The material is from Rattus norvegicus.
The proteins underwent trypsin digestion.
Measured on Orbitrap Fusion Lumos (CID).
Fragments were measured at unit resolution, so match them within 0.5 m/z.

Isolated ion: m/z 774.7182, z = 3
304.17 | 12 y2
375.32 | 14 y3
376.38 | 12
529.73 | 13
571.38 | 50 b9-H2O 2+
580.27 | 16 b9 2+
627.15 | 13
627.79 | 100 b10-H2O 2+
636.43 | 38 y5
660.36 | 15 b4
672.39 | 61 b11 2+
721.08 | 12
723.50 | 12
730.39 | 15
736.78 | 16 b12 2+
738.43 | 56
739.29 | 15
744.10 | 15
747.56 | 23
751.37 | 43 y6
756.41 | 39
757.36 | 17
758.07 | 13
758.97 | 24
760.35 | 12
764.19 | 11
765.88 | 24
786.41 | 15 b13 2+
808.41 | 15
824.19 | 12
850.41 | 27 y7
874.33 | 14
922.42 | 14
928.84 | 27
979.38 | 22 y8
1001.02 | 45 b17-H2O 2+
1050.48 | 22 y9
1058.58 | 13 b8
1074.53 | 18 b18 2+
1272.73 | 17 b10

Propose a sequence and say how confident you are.
[TMT6plex]-EFPGLADVTIAEVDC[Carbamidomethyl]TAER - 99%

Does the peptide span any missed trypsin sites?
No, none.

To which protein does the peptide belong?
protein disulfide-isomerase (Txndc5, A0ABK0M279), residues 367 to 385.